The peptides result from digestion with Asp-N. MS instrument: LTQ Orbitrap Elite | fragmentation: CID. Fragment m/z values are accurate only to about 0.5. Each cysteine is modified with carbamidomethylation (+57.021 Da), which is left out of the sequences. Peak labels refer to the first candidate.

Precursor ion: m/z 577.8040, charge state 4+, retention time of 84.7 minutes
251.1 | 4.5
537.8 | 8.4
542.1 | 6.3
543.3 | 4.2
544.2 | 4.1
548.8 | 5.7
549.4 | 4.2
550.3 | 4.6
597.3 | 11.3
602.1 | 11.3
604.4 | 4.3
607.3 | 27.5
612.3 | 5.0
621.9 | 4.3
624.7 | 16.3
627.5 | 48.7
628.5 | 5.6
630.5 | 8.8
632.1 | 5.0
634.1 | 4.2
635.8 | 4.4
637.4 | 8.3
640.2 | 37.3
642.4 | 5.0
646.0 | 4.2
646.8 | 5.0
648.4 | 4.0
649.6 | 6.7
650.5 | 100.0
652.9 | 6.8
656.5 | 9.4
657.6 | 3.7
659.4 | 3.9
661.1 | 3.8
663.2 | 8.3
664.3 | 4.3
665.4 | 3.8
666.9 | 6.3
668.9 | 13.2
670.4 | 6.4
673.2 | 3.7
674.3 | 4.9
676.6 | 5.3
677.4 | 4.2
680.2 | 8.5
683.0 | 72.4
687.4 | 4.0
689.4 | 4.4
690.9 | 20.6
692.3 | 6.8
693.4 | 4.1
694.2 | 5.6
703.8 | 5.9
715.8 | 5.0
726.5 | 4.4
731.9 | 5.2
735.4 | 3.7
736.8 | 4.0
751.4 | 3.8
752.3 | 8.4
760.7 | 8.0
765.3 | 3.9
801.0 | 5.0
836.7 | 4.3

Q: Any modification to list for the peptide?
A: Yes, the peptide bears oxidation on M2.

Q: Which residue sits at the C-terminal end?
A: Residue: valine (V).

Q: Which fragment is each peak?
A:
y6 659.4
y13++ 680.2
y17+++ 607.3
y18+++ +V 640.2
y20+++ +GA 683.0
b6 637.4
b11++ 597.3

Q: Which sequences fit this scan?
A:
1. DM[Oxidation]GAVFAEINKGEGITSGLRKV (prob. 99%)